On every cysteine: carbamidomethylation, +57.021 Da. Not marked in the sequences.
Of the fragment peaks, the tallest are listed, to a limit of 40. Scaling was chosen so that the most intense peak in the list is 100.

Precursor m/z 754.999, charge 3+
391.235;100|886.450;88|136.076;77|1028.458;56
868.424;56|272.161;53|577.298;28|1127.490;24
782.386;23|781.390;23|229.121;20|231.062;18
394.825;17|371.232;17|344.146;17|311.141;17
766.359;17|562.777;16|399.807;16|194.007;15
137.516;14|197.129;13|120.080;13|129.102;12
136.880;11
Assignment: LDDLEDGQSYVCSGFGEPFK
Est. probability: 90%
Alternatives: none close
Chemical formula: C99H143N23O36S; Calculated monoisotopic mass: 2261.9787 Da; Explained intensity: 58%; Backbone bonds with an ion: 7 of 19; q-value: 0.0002; Neutral mass: 2261.975 Da; Residues whose order the peaks leave open: L1-D2, L4-V11, G14-F15, G16-E17, P18-K20
Assigned peaks: y3 +PFK (391.235), y5 +GE (577.298), y7 +GF (781.390), y8 +S (868.424), y9 +C (1028.458), b2 +LD (229.121), b3 +D (344.146), y1-H2O (129.102), internal DD (231.062), immonium F (120.080), immonium Y (136.076), y7 M+1 (782.386)

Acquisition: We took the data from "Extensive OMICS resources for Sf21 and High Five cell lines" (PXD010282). Species in the dataset: Spodoptera frugiperda and Trichoplusia ni. Proteolytic enzyme: trypsin. Fragment m/z values are singly charged equivalents where a charge could be assigned, and as recorded otherwise.